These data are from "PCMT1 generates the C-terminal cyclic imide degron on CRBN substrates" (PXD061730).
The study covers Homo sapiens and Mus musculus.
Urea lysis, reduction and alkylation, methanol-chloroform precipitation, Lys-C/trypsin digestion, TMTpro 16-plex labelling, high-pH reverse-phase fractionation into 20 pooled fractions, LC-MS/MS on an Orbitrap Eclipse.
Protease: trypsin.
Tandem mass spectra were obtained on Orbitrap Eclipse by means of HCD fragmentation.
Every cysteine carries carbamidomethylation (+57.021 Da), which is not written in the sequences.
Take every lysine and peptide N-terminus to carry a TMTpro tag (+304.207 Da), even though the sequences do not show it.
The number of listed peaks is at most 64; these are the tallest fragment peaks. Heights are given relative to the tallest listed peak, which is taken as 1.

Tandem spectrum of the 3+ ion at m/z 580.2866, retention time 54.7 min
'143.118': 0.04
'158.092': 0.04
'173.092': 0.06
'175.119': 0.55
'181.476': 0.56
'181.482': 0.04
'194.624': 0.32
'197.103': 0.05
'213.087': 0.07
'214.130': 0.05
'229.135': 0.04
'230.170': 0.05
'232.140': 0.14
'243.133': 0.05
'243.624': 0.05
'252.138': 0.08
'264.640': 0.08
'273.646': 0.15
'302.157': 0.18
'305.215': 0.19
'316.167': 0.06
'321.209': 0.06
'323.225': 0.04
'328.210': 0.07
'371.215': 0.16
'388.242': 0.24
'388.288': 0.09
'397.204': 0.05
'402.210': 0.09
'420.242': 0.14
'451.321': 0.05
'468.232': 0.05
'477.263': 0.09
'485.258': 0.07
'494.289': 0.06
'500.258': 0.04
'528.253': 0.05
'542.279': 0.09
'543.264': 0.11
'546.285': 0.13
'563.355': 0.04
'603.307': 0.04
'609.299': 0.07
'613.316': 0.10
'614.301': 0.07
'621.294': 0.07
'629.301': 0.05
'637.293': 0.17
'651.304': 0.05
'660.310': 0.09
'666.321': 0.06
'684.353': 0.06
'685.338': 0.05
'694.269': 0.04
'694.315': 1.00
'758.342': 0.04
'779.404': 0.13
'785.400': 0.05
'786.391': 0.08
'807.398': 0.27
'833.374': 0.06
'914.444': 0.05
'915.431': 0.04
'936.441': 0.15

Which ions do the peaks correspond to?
[(158.09, "y1-17"), (173.09, "TA internal"), (175.12, "y1"), (194.62, "y3^2+"), (214.13, "GR internal"), (243.13, "LE internal"), (243.62, "y4-17^2+"), (252.14, "y4^2+"), (305.22, "cleaved tag"), (316.17, "y6^2+"), (371.22, "y3-17"), (388.24, "y3"), (402.21, "y8^2+"), (420.24, "b1"), (477.26, "b2"), (485.26, "y4-18"), (543.26, "y5-17"), (609.30, "a3"), (614.30, "y6-17"), (637.29, "b3"), (651.30, "y13-18^2+"), (660.31, "y13^2+"), (666.32, "a4"), (685.34, "y7-17"), (694.32, "b4"), (779.40, "a5"), (785.40, "y8-18"), (786.39, "y8-17"), (807.40, "b5"), (914.44, "y9-18"), (915.43, "y9-17"), (936.44, "b6")]

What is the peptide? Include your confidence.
{"DGCGLETAAGN[+0.9840]GRR": "firm"}